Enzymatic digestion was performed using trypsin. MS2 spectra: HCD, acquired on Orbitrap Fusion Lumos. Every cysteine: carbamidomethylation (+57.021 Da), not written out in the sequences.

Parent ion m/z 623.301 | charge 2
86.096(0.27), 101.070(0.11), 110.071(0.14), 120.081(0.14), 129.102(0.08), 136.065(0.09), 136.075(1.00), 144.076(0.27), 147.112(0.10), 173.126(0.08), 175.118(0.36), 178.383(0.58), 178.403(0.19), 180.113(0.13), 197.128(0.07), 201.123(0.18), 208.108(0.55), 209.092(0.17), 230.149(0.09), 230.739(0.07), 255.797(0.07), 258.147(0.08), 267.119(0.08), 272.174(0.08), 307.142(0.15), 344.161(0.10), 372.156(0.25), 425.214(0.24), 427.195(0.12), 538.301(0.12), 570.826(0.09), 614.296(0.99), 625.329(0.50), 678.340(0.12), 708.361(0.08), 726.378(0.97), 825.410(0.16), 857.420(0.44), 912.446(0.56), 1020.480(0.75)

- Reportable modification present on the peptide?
  Nope.

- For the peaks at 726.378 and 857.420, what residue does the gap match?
  With a residue mass of 131.040, methionine (M) matches the gap of 131.042.

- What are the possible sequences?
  {"QPYMTSISYR": "99%"}

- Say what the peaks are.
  {"86.096": "L/I immonium", "101.070": "a1", "136.075": "Y immonium", "175.118": "y1", "201.123": "int(SI)", "208.108": "b2-H2O", "209.092": "b2-NH3", "372.156": "b3-NH3", "425.214": "y3", "538.301": "y4", "614.296": "prec-H2O++", "625.329": "y5", "708.361": "y6-H2O", "726.378": "y6", "857.420": "y7", "1020.480": "y8"}

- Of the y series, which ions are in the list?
  y1, y3, y4, y5, y6, y7 and y8.